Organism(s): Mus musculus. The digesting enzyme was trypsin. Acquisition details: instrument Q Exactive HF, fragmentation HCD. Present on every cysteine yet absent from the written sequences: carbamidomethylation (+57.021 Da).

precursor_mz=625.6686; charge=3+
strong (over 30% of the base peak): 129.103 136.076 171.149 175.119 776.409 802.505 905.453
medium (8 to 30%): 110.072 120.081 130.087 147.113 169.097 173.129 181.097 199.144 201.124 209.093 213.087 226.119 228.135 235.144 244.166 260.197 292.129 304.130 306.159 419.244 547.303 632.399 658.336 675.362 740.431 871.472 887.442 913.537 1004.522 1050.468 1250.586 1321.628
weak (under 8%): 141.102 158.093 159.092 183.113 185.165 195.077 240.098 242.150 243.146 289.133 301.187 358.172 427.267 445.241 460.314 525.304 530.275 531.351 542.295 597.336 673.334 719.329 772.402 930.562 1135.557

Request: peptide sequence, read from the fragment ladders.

Neutral mass 1873.984 Da (precursor m/z 625.6686, 3+).

y ladder as read from the C-terminus, with water plus a proton (19.018) as the base:
y1 175.119: +156.101 = R
y2 306.159: +131.040 = M
y3 419.244: +113.085 = L/I
y4 547.303: +128.059 = Q
y5 675.362: +128.059 = Q
y6 776.409: +101.047 = T
y7 905.453: +129.044 = E
y8 1004.522: +99.069 = V
y9 1135.557: +131.035 = M
y10 1250.586: +115.029 = D
y11 1321.628: +71.042 = A
From the final y ion to the whole peptide (MH+): 553.36 = a gap (residues unknown)

Starting from a proton (1.007), the b series reads from the N-terminus:
b2 199.144: +198.137 = tentatively V + V
b(n) 740.431: +541.287 = a gap (residues unknown)
b(n) 871.472: +131.041 = M

The complement of y 1321.628 lies 355.23 from b 199.144: a gap (residues unknown)

These singly charged ions give only part of the sequence: [198.137 Da][355.23 Da]ADMVETQQLMR. Leu and Ile weigh the same, so both are written L.

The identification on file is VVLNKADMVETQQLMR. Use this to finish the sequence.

198.137: VV, 198.137 by calculation
355.23: LNK, 355.222 by calculation
Total: 1873.975 Da calculated, 1873.984 Da from the precursor.

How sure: very strong, 99%
Ions assigned:
ion	m/z
a2	171.149
y6	776.409
y7	905.453
y1	175.119
b2	199.144
y4	547.303
y3	419.244
y5	675.362
y2	306.159
y8	1004.522
y10	1250.586
y11	1321.628
b7	740.431
y7-H2O	887.442
b8	871.472
internal LN	228.135
y5-NH3	658.336
y9	1135.557
internal QL	242.150
internal NK	243.146
y1-NH3	158.093
y2-NH3	289.133
y4-NH3	530.275
internal TQQ	358.172
internal LNKA	427.267